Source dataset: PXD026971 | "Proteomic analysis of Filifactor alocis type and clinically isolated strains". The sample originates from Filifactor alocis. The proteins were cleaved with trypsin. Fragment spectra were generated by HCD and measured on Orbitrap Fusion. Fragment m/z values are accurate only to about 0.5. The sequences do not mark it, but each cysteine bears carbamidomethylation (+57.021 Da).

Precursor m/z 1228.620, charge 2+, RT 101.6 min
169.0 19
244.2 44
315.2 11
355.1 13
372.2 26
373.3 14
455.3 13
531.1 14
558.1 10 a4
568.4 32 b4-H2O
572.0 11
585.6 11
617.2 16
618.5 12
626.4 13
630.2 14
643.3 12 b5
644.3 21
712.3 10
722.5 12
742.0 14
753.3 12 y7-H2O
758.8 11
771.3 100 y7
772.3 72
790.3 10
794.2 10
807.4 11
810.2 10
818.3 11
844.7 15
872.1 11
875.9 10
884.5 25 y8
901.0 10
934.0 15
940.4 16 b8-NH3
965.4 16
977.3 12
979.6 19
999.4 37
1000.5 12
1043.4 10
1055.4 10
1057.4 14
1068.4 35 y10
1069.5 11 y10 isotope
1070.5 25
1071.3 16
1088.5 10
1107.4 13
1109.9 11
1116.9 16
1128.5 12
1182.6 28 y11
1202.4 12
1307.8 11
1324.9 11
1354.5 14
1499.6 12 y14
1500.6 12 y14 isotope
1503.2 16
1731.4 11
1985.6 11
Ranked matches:
1. FYQFGTNVFGINPSLPPMEVAK [probable]
Chemical formula: C116H170N26O31S
Calculated mass: 2455.2246 Da
Share of listed intensity explained: 27%
Protein: Alcohol dehydrogenase, iron-dependent (HMPREF0389_01593, D6GU03)
Species: Filifactor alocis